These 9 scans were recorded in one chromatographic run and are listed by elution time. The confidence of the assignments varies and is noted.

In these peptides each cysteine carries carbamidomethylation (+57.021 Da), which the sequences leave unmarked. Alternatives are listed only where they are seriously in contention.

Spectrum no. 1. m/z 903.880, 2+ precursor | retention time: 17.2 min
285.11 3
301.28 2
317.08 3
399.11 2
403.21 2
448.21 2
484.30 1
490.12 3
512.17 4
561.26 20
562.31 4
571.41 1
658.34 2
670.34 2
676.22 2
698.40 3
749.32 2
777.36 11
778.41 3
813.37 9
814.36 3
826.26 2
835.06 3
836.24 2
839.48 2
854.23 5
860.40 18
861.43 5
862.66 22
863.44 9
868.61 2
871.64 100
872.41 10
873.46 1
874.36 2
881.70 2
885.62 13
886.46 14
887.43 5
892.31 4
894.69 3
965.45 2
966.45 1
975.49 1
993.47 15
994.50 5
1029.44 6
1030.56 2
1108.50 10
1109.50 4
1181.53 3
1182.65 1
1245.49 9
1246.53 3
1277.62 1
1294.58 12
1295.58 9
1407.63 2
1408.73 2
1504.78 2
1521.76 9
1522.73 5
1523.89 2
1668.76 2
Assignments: y3 403.21, y4 490.12, y5 561.26, y7 777.36, y8 892.31, y9 993.47, y10 1108.50, y11 1294.58, y12 1407.63, y13 1521.76, y14²⁺ 835.06, b2 285.11, b4 512.17, b5 698.40, b6 813.37, b8 1029.44, b10 1245.49, y8-H2O 874.36, y9-H2O 975.49, a5 670.34, a7 886.46, y5+i 562.31, y7+i 778.41, b6+i 814.36, y9+i 994.50, b8+i 1030.56, y10+i 1109.50, b10+i 1246.53, y11+i 1295.58, y12+i 1408.73, y13+i 1522.73
Best hit: HM[Oxidation]NLWDTDTDASNNR at M+1
P(correct): 0.99
Molecular formula: C72H108N24O29S
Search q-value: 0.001

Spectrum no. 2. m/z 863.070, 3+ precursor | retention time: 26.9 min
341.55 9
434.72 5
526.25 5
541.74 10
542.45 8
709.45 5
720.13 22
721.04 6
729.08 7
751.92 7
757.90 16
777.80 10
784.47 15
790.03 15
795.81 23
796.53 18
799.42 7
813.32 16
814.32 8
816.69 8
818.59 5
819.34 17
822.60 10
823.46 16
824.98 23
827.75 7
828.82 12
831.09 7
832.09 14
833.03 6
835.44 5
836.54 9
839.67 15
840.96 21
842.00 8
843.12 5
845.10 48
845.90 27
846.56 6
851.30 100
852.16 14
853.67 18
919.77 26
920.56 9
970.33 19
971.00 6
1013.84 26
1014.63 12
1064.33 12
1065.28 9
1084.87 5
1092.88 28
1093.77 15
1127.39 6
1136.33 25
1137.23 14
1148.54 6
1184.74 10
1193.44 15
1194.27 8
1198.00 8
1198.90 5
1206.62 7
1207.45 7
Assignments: y4 526.25, y12²⁺ 720.13, y13²⁺ 777.80, y14²⁺ 851.30, y15²⁺ 919.77, y16²⁺ 970.33, y17²⁺ 1013.84, y18²⁺ 1064.33, y19²⁺ 1092.88, y20²⁺ 1136.33, y20³⁺ 757.90, y21²⁺ 1193.44, y22³⁺ 824.98, b11 1148.54, b22²⁺ 1206.62
Best hit: NSNSGTSTHFDIQDVDADRLTHR at M+1
P(correct): 0.65
Alternative assignments: NSNSGTSTHFDIQ[Deamidated]DVDADRLTHR - 0.30
The 1 Da shift has two readings: isotope or deamidation.

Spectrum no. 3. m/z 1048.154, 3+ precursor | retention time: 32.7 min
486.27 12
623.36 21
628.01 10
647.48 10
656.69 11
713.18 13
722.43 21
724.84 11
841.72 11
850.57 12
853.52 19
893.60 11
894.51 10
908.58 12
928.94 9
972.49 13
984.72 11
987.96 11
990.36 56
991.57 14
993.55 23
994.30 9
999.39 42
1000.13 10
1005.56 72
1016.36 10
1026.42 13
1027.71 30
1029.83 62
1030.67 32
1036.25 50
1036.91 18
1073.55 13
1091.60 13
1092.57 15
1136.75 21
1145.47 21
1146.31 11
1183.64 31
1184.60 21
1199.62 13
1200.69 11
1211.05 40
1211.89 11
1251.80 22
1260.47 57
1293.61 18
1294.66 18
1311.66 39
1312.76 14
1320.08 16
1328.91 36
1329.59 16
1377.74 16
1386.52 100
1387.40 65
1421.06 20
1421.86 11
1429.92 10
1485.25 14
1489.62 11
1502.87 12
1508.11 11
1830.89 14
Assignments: y4 486.27, y5 623.36, y6 722.43, y7 853.52, y9 1091.60, y10²⁺ 628.01, y11 1311.66, y12²⁺ 713.18, y16²⁺ 928.94, b8 908.58, b11 1199.62, b14 1502.87, b19²⁺ 1026.42, b21²⁺ 1145.47, b22²⁺ 1211.05, b23²⁺ 1260.47, b24²⁺ 1328.91, b25²⁺ 1386.52, y9-H2O 1073.55, y11-H2O 1293.61, b21-H2O²⁺ 1136.75, b23-H2O²⁺ 1251.80, b25-H2O²⁺ 1377.74, y17²⁺ or y8-H2O 972.49, y8 or y27-H2O³⁺ 990.36, b11+i 1200.69, y11+i 1312.76
Best hit: RYGPGYITSGFSSEN[Deamidated]TLGYTHMVHDSHK
P(correct): 0.90
Molecular formula: C138H200N38O45S

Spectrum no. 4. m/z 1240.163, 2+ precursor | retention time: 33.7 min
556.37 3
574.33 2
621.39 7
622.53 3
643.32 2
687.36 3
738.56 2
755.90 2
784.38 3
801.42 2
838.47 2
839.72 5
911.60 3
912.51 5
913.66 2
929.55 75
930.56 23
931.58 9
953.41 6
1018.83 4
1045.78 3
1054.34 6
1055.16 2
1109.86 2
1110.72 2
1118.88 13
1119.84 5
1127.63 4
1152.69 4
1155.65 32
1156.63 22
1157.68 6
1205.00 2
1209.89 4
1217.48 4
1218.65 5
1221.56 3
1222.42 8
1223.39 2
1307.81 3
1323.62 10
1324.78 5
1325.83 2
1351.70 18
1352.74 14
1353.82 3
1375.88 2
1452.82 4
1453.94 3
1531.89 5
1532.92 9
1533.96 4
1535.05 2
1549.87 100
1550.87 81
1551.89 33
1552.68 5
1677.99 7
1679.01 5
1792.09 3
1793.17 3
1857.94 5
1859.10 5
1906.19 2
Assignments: y5 621.39, y8 930.56, y10 1156.63, y12 1352.74, y14 1550.87, y17 1906.19, y20²⁺ 1118.88, b5 574.33, b6 687.36, b7 801.42, b8 929.55, b10 1127.63, b12 1323.62, b14 1549.87, b5-H2O 556.37, b7-NH3 784.38, b8-H2O 911.60, b14-H2O 1531.89, y14-H2O or b14-NH3 1532.92, y5+i 622.53, y8+i 931.58, y10+i 1157.68, b12+i 1324.78, y12+i 1353.82, y14+i 1551.89
Best hit: LEEAMLNKPTPVPEPPN[Deamidated]PHLVR
P(correct): 0.85
Alternative assignments: another sequence or form - 0.15
Molecular formula: C111H179N29O33S

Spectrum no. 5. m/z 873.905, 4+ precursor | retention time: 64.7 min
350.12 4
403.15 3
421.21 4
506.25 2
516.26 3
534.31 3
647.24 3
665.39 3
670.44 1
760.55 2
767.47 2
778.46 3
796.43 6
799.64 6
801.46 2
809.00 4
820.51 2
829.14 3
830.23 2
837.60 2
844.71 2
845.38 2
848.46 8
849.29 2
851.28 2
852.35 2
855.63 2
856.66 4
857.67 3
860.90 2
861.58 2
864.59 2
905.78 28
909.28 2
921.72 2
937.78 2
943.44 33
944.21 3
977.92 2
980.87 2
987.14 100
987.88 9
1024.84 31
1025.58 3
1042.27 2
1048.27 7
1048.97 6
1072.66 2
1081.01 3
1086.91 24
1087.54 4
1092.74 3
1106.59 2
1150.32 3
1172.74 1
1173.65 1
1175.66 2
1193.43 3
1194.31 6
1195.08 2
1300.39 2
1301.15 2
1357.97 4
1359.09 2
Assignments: y16²⁺ 921.72, y19²⁺ 1092.74, y20²⁺ 1150.32, y23³⁺ 848.46, y25³⁺ 905.78, y26³⁺ 943.44, y27³⁺ 987.14, y28³⁺ 1024.84, y30³⁺ 1086.91, b3 350.12, b4 421.21, b5 534.31, b6 665.39, b7 778.46, b11 1106.59, b4-H2O 403.15, b5-H2O 516.26, b6-H2O 647.24, b19-H2O²⁺ or b19-NH3²⁺ 987.88
Best hit: SFDAIMIDGGVSDTQLEDPERGFLLDDEGGHR at M+1
P(correct): 0.65
Alternative assignments: SFDAIMIDGGVSDTQ[Deamidated]LEDPERGFLLDDEGGHR - 0.30
The 1 Da shift has two readings: isotope or deamidation.

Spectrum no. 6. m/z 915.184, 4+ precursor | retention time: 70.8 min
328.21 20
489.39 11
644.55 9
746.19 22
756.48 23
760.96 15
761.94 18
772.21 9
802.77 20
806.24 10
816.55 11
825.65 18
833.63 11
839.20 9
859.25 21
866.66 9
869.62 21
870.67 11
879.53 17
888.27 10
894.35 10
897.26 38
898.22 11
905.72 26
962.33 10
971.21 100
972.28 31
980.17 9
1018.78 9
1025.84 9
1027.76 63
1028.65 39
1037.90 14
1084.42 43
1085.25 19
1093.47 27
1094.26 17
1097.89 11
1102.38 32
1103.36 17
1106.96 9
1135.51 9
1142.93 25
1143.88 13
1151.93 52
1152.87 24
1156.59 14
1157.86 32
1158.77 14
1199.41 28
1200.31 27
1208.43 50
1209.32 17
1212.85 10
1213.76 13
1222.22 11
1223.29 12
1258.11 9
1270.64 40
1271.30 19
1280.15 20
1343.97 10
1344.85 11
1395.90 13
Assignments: y13²⁺ 760.96, y14²⁺ 825.65, y16²⁺ 971.21, y17²⁺ 1027.76, y18²⁺ 1084.42, y19²⁺ 1157.86, y19³⁺ 772.21, y20²⁺ 1222.22, b4 489.39, b7 756.48, b8 869.62, b13²⁺ 746.19, b15²⁺ 859.25, y21-H2O²⁺ 1270.64, b8+i 870.67
Best hit: RGQFPGLLTEDEFLLMCEESEHIRDAYAMAK at M+1
P(correct): 0.90
Molecular formula: C159H246N42O51S3
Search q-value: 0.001

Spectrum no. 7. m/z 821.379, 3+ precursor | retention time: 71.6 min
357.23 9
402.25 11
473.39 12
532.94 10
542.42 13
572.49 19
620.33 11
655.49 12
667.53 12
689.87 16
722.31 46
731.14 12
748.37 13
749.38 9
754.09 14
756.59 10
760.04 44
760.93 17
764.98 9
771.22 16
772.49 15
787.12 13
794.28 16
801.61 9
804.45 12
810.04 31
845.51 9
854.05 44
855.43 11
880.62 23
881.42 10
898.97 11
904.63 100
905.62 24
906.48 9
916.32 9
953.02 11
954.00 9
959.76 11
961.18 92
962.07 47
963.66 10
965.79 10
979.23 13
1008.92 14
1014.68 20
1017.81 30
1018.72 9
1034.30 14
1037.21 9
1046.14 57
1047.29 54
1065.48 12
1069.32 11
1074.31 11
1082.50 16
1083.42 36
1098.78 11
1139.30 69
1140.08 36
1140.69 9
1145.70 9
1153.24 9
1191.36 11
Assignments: y5 620.33, y6 748.37, y9²⁺ 532.94, y15²⁺ 854.05, y16²⁺ 904.63, y17²⁺ 961.18, y18²⁺ 1017.81, y19²⁺ 1046.14, y20²⁺ 1139.30, b5 542.42, b6 655.49, b7 756.59
Best hit: GQWGLITADFGMVTQSQMENAR, carrying a sodium ion in place of a proton (+21.982 Da) at an undetermined site
P(correct): 0.90

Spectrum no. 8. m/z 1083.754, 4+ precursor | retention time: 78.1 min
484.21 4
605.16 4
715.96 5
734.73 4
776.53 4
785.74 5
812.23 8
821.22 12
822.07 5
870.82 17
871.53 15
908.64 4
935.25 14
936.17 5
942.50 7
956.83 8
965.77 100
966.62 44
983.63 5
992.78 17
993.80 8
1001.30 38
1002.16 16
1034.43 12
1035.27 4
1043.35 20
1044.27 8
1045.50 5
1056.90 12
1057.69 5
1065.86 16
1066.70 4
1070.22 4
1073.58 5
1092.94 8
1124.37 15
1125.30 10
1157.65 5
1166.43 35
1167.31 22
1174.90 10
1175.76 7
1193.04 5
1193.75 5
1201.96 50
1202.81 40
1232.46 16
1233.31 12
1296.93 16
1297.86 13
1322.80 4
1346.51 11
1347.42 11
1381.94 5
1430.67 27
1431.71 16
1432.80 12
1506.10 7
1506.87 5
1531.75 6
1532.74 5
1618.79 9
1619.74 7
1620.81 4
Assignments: y4 484.21, y9 871.53, y10 942.50, y11 1073.58, y14 1430.67, y14²⁺ 715.96, y15 1531.75, y16 1618.79, y19²⁺ 965.77, y20²⁺ 1001.30, y22²⁺ 1124.37, y23²⁺ 1174.90, y24²⁺ 1232.46, y25²⁺ 1296.93, y26²⁺ 1346.51, y27²⁺ 1381.94, y29²⁺ 1506.10, b8 908.64, b10²⁺ 605.16, b13²⁺ 785.74, b14²⁺ 821.22, b15²⁺ 870.82, b16²⁺ 935.25, b18²⁺ 1043.35, b19²⁺ 1092.94, b20²⁺ 1166.43, b21²⁺ 1201.96, y21-H2O²⁺ 1065.86, b17²⁺ or y20-NH3²⁺ 992.78, y14+i 1431.71, y15+i 1532.74, y16+i 1619.74
Best hit: KPSYPTSFHYIFTAVEDTVFAPTISTPMEMAGSGGEGHDR at M+1
P(correct): 0.99
Molecular formula: C193H284N48O62S2
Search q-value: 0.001

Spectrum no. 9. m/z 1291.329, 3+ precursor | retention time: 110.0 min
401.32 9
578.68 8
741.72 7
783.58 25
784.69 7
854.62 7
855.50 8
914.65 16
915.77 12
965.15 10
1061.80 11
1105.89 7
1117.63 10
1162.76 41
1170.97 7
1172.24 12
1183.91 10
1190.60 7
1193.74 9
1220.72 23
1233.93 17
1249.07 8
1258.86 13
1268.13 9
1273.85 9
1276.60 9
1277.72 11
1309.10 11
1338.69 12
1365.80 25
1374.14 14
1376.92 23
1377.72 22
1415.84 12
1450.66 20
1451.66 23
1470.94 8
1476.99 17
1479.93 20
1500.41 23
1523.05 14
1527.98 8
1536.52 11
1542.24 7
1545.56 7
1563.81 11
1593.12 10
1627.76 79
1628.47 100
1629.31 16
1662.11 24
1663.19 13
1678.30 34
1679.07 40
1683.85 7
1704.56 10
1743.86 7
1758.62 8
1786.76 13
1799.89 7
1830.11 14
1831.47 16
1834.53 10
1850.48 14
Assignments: y3 401.32, y6 783.58, y7 914.65, y8 1061.80, y9 1162.76, y10 1277.72, y11 1376.92, y14 1662.11, y23²⁺ 1309.10, y26²⁺ 1450.66, y30²⁺ 1627.76, y31²⁺ 1678.30, y33²⁺ 1786.76, y34²⁺ 1830.11, y34³⁺ 1220.72, b22²⁺ 1105.89, b9-H2O 855.50, y6+i 784.69, y14+i 1663.19
Best hit: VLSGCTPSAVAVLACSLTHLGDGEVVDTFMPWVLLR at M+1
P(correct): 0.90
Molecular formula: C172H276N44O51S3
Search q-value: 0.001

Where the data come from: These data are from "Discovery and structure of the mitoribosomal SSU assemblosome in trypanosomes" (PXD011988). The sample was obtained from Trypanosoma brucei brucei TREU927. Experimental condition: strain: TREU927; material: affinity-purified mitoribosomal small subunit assembly intermediate. Cleavage enzyme: trypsin. Spectra from LTQ Orbitrap Elite. Low-resolution MS/MS; allow 0.5 m/z on fragment masses.